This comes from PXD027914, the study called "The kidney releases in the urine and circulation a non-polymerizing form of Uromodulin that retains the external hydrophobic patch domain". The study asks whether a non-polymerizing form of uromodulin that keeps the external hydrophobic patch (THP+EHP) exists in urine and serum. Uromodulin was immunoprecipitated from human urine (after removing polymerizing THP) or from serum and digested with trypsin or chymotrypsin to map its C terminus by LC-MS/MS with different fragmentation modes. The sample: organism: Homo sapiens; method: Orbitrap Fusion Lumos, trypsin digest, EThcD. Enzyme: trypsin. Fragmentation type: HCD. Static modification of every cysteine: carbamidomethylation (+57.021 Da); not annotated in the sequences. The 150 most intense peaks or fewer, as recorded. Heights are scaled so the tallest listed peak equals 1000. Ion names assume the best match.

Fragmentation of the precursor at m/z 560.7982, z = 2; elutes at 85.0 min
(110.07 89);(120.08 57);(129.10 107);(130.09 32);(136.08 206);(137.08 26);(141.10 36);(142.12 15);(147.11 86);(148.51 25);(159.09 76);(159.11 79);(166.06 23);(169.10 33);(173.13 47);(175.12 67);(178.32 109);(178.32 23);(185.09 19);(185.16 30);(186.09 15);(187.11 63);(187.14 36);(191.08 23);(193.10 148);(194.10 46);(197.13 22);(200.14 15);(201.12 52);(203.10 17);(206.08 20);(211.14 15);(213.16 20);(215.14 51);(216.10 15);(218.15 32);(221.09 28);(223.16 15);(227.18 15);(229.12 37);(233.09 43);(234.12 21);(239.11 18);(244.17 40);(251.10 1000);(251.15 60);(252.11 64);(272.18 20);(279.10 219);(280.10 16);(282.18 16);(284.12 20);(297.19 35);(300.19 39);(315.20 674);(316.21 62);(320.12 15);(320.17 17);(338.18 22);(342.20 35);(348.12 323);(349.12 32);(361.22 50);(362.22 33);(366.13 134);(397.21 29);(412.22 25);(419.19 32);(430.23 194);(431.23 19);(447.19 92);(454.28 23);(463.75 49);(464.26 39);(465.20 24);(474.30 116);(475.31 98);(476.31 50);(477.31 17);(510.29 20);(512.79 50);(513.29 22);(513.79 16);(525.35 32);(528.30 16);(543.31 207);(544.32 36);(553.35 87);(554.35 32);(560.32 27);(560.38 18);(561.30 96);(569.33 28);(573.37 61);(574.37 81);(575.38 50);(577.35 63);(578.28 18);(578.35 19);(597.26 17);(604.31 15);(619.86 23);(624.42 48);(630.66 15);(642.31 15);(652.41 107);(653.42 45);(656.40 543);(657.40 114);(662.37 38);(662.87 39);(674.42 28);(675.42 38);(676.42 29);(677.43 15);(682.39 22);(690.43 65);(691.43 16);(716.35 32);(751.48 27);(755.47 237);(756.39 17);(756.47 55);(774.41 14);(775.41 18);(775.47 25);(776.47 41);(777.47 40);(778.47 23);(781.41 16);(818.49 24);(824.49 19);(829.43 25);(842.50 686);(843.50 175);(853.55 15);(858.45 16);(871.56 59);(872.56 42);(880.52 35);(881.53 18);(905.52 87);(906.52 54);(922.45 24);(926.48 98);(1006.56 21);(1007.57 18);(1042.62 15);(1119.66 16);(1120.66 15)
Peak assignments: 147.11 = y1 +K, 218.15 = y2 +A, 315.20 = y3 +P, 430.23 = y4 +D, 543.31 = y5 +L, 656.40 = y6 +L, 755.47 = y7 +V, 842.50 = y8 +S, 279.10 = b2 +DY, 366.13 = b3 +S, 465.20 = b4 +V, 578.28 = b5 +L, 129.10 = y1-18, 130.09 = y1-17, 200.14 = y2-18, 201.12 = y2-17, 297.19 = y3-18, 412.22 = y4-18, 824.49 = y8-18, 348.12 = b3-18, 447.19 = b4-18, 251.10 = a2, 141.10 = PA-28 internal, 159.11 = SV-28 internal, 169.10 = PA internal, 185.16 = VL-28 internal, 187.11 = SV internal, 213.16 = VL internal, 227.18 = LL internal, 229.12 = LD internal, 282.18 = SVL-18 internal, 284.12 = DPA internal, 300.19 = SVL internal, 342.20 = LLD internal, 397.21 = LDPA internal, 136.08 = immonium Y, 137.08 = immonium Y isotope, 252.11 = a2 isotope, 280.10 = b2 isotope, 316.21 = y3 isotope, 349.12 = b3-18 isotope, 431.23 = y4 isotope, 544.32 = y5 isotope, 657.40 = y6 isotope, 756.47 = y7 isotope, 843.50 = y8 isotope
Peptide: DYSVLLDPAK
Certainty: 0.98
Modified residues: none | Formula: C51H81N11O17 | Matched intensity: 61% | Neutral mass: 1119.582 Da